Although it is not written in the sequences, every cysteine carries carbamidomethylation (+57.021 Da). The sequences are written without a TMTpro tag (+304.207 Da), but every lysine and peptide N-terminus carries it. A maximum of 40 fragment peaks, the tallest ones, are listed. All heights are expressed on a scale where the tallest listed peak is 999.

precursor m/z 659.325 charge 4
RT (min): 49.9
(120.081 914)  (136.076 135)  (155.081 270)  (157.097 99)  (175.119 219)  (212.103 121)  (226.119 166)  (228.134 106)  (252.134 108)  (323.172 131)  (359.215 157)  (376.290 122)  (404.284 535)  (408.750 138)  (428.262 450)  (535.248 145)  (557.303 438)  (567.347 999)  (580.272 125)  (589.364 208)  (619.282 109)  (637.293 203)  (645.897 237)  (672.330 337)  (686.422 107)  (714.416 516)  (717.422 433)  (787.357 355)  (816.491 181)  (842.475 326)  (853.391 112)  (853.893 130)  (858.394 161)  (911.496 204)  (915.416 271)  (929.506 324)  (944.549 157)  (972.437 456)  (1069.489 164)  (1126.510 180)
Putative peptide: VYFQSPPGAAGEGPGGADDEGPVR - confident, 99%
Mods: only the fixed ones; Formula: C109[13C]7H173N29[15N]2O39; Bond coverage: 15 of 23; Stretches of unproven order: P6-E12, G21-V23
Peak identities: y1 +R 175.119, y4 +GPV 428.262, y5 +E 557.303, y6 +D 672.330, y7 +D 787.357, y8 +A 858.394, y9 +G 915.416, y10 +G 972.437, y11 +P 1069.489, y11++ 535.248, y12 +G 1126.510, y19++ 853.391, b1 +V 404.284, b2 +Y 567.347, b3 +F 714.416, b4 +Q 842.475, b5 +S 929.506, b5-H2O 911.496, a1 376.290, a3 686.422, PG internal 155.081, GPG internal 212.103, PGA internal 226.119, PPG internal 252.134, PPGA internal 323.172, immonium F 120.081, immonium Y 136.076, y19++ isotope 853.893

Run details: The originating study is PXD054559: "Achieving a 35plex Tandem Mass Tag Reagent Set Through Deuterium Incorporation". Sample organism: Homo sapiens. Conditions of this sample: material: cells. The enzyme used for digestion was trypsin. How were the ions fragmented? By HCD.